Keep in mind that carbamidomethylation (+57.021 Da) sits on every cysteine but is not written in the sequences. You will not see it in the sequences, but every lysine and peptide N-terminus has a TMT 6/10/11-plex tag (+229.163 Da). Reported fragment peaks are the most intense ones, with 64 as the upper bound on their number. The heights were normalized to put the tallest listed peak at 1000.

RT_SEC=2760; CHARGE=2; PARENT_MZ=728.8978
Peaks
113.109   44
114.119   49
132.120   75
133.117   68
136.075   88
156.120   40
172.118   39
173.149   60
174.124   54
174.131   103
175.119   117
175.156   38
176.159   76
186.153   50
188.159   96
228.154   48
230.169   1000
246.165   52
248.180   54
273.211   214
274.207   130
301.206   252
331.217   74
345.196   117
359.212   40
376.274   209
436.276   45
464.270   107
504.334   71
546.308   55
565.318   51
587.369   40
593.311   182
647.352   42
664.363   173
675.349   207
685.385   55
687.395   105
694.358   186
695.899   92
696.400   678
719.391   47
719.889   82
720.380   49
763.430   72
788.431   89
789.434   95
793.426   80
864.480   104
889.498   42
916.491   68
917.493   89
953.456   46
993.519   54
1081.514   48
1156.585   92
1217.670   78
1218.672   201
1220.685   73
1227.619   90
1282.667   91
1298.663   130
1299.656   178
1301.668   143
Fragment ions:
  136.075 Imm-Y
  230.169 tag ion
  273.211 a1
  301.206 b1
  376.274 y1
  436.276 a2
  464.270 b2
  504.334 y2
  565.318 a3
  593.311 b3
  664.363 y3
  694.358 b4
  719.889 p-H2O^2
  720.380 p-NH3^2
  763.430 y4
  793.426 b5
  864.480 y5
  953.456 b6
  993.519 y6
  1081.514 b7
  1156.585 y7
Best match: AYETVCQK - confident
Monoisotopic mass: 1455.7797 Da
Intensity explained: 44%
Bonds covered: 7 of 7
Protein match: E3 ubiquitin-protein ligase RNF213 (Rnf213, E9Q555)
Residues: 2899-2906

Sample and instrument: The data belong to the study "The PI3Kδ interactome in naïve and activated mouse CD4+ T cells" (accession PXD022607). The sample under study is from Mus musculus. Sample details: material: CD4+ T cell blasts; extract: streptavidin affinity purification; mixed: p110δ-AviTag vs control pull-down, unstimulated vs TCR-stimulated. Peptides were generated by digestion with trypsin. The instrument in this experiment was Q Exactive Plus; ions were fragmented by HCD.